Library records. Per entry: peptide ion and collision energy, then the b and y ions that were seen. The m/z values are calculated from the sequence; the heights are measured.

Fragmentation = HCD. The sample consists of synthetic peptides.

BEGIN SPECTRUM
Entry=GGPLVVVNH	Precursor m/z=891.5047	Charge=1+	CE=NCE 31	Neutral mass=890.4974
#m/z (Th)	Height	annotation
777.4617	60	y7
736.4352	40	b8
622.3923	250	b7
567.3250	110	y5
523.3239	749	b6
468.2565	440	y4
424.2554	999	b5
369.1881	569	y3
325.1870	440	b4
270.1197	609	y2
212.1030	160	b3
156.0768	380	y1
END SPECTRUM

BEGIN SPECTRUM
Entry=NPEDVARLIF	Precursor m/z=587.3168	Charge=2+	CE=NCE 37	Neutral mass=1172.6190
#m/z (Th)	Height	annotation
1059.5834	60	y9
1008.5472	10	b9
962.5306	639	y8
895.4632	80	b8
833.4880	999	y7
782.3792	130	b7
718.4610	609	y6
619.3926	729	y5
555.2409	20	b5
548.3555	150	y4
530.2953	80	y9++
456.1725	70	b4
391.6932	120	b7++
341.1456	80	b3
279.1703	70	y2
212.1030	160	b2
166.0863	420	y1
END SPECTRUM

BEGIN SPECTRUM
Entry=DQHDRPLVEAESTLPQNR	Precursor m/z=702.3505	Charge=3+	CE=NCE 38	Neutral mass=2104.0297
#m/z (Th)	Height	annotation
1161.5647	80	b10
1144.5593	150	y10
1090.5276	100	b9
1015.5167	150	y9
961.4850	80	b8
944.4796	160	y8
931.4794	110	y16++
862.4166	110	b7
815.4370	430	y7
805.4365	110	y14++
728.4050	210	y6
645.8073	100	b11++
627.3573	210	y5
622.3175	70	y11++
545.7675	250	b9++
514.2732	999	y4
481.2462	210	b8++
431.7119	290	b7++
417.2205	60	y3
375.1699	130	b6++
326.6435	100	b5++
289.1619	70	y2
257.6403	110	y4++
244.0928	80	b2
175.1190	410	y1
END SPECTRUM

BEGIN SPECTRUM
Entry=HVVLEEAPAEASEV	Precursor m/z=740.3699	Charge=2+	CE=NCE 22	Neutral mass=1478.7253
#m/z (Th)	Height	annotation
1362.6536	30	b13
1233.6110	220	b12
1146.5790	390	b11
1144.5369	20	y11
1075.5419	330	b10
1031.4528	20	y10
946.4993	220	b9
902.4102	20	y9
875.4622	30	b8
778.4094	999	b7
773.3676	90	y8
707.3723	200	b6
702.3304	420	y7
681.8304	110	b13++
617.3091	240	b12++
578.3297	100	b5
573.7931	779	b11++
538.2745	699	b10++
534.2406	100	y5
473.7533	120	b9++
449.2871	70	b4
405.1980	150	y4
389.7083	10	b7++
336.2030	50	b3
334.1609	230	y3
247.1288	170	y2
237.1346	50	b2
118.0863	20	y1
END SPECTRUM

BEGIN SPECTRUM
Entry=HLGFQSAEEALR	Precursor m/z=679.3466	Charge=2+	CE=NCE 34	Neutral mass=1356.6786
#m/z (Th)	Height	annotation
1220.6270	320	y11
1107.5430	999	y10
1050.5215	120	y9
999.4531	20	b9
903.4531	110	y8
775.3945	150	y7
688.3624	80	y6
670.3307	120	b6
617.3253	20	y5
583.2987	20	b5
488.2827	70	y4
359.2401	60	y3
308.1717	50	b3
251.1503	559	b2
175.1190	250	y1
END SPECTRUM

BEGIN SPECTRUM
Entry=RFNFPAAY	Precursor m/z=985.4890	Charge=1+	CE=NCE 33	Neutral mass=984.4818
#m/z (Th)	Height	annotation
804.4152	613	b7
733.3780	160	b6
568.2766	266	y5
565.2881	573	b4
421.2082	999	y4
418.2197	519	b3
304.1768	306	b2
END SPECTRUM

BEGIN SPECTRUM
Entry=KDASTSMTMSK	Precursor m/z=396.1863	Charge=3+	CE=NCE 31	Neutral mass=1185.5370
#m/z (Th)	Height	annotation
684.3055	182	y6
597.2735	307	y5
590.2780	182	b6
503.2460	170	b5
466.2330	885	y4
402.1983	114	b4
365.1853	454	y3
315.1663	125	b3
244.1292	193	b2
234.1448	999	y2
147.1128	602	y1
END SPECTRUM

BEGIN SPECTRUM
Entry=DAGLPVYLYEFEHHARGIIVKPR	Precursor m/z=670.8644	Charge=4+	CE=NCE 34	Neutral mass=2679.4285
#m/z (Th)	Height	annotation
1162.6367	40	y19++
1114.1104	110	y18++
1064.5762	619	y17++
983.0445	370	y16++
926.5024	689	y15++
844.9708	360	y14++
829.4454	60	b8
782.5247	30	y7
780.4495	250	y13++
775.4269	220	y19+++
743.0760	70	y18+++
716.3614	40	b7
710.0532	160	y17+++
706.9153	100	y12++
655.6987	70	y16+++
642.3940	250	y11++
618.0041	100	y15+++
573.8646	110	y10++
505.3351	40	y9++
400.2667	30	y3
357.1768	90	b4
272.1717	60	y2
244.0928	999	b3
187.0713	500	b2
175.1190	170	y1
END SPECTRUM

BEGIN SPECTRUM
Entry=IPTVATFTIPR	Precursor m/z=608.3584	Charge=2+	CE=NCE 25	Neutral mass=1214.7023
#m/z (Th)	Height	annotation
1102.6255	60	y10
1005.5728	230	y9
944.5452	10	b9
904.5251	140	y8
805.4567	330	y7
734.4196	190	y6
633.3719	90	y5
583.3450	20	b6
551.8164	999	y10++
503.2900	20	y9++
486.3035	60	y4
482.2973	60	b5
411.2602	60	b4
385.2558	30	y3
312.1918	60	b3
272.1717	70	y2
211.1441	80	b2
END SPECTRUM

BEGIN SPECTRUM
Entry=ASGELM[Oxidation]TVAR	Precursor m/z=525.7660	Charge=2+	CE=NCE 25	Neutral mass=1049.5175
#m/z (Th)	Height	annotation
979.4877	80	y9
892.4557	769	y8
876.4131	30	b9
835.4342	170	y7
805.3760	50	b8
706.3916	999	y6
605.2599	100	b6
593.3076	979	y5
490.2475	799	y9++
458.2245	160	b5
446.7315	589	y8++
446.2722	639	y4
418.2207	70	y7++
353.6995	350	y6++
345.2245	190	y3
345.1405	390	b4
297.1574	20	y5++
246.1561	390	y2
216.0979	60	b3
175.1190	170	y1
159.0764	529	b2
END SPECTRUM

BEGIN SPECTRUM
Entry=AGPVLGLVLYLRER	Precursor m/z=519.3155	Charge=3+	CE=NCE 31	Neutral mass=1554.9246
#m/z (Th)	Height	annotation
849.4941	10	y6
742.9510	50	y13++
714.4403	150	y12++
665.9139	320	y11++
616.3797	999	y10++
559.8376	689	y9++
531.3269	60	y8++
474.7849	30	y7++
438.2711	20	b5
425.2507	20	y6++
325.1870	40	b4
226.1186	50	b3
175.1190	50	y1
129.0659	20	b2
END SPECTRUM

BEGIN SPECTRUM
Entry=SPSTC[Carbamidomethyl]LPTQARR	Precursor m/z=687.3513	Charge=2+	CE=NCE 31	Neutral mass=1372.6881
#m/z (Th)	Height	annotation
1199.5837	361	b11
1189.6106	111	y10
1102.5786	125	y9
1001.5309	139	y8
841.5002	139	y7
728.4162	777	y6
646.2865	305	b6
643.8353	611	y11++
631.3634	55	y5
600.2955	97	b11++
595.3090	541	y10++
551.7929	208	y9++
533.2025	250	b5
501.2691	194	y8++
421.2538	69	y7++
373.1718	97	b4
364.7117	111	y6++
272.1241	153	b3
185.0921	361	b2
175.1190	999	y1
END SPECTRUM

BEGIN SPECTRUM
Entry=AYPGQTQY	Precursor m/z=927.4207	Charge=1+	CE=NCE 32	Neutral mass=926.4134
#m/z (Th)	Height	annotation
856.3835	30	y7
746.3468	20	b7
693.3203	999	y6
618.2882	20	b6
539.2460	30	y4
517.2405	30	b5
411.1874	80	y3
310.1397	60	y2
235.1077	30	b2
END SPECTRUM

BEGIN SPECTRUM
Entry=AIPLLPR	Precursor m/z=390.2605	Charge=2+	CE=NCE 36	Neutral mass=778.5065
#m/z (Th)	Height	annotation
595.3926	569	y5
498.3398	999	y4
385.2558	639	y3
298.2000	130	y5++
272.1717	380	y2
185.1284	60	b2
175.1190	280	y1
END SPECTRUM